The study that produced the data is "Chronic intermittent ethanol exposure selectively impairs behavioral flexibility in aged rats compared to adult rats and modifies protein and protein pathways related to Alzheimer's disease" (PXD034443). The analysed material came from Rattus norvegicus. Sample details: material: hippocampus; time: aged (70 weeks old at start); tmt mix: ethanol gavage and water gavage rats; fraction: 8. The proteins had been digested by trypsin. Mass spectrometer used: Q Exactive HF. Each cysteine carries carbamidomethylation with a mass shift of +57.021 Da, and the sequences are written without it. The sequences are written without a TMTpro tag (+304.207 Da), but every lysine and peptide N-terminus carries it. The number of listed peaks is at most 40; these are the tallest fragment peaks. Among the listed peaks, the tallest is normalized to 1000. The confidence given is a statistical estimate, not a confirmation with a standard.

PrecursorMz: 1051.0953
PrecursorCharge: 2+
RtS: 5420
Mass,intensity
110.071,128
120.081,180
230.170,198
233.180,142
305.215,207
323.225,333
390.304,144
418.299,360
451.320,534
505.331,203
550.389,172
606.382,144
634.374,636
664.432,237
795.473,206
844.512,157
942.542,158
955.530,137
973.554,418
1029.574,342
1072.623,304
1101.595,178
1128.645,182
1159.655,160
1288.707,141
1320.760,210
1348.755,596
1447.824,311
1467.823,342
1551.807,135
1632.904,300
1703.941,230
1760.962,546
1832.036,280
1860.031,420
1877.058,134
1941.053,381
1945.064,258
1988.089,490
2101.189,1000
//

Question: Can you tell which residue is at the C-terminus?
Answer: Lysine (K).

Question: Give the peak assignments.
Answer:
* 451.32 = y1 +K
* 550.39 = y2 +V
* 664.43 = y3 +N
* 795.47 = y4 +M
* 942.54 = y5 +F
* 1029.57 = y6 +S
* 1128.65 = y7 +V
* 1467.82 = y10 +PLE
* 418.30 = b1 +L
* 505.33 = b2 +S
* 634.37 = b3 +E
* 844.51 = b5 +PL
* 973.55 = b6 +E
* 1072.62 = b7 +V
* 1159.66 = b8 +S
* 1551.81 = b11 +FMN
* 1288.71 = b9-18
* 390.30 = a1
* 606.38 = a3
* 2101.19 = p
* 120.08 = imm. F
* 305.22 = whole tag

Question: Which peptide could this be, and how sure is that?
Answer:
#1 LSEPLEVSFMNVK (prob. 0.99)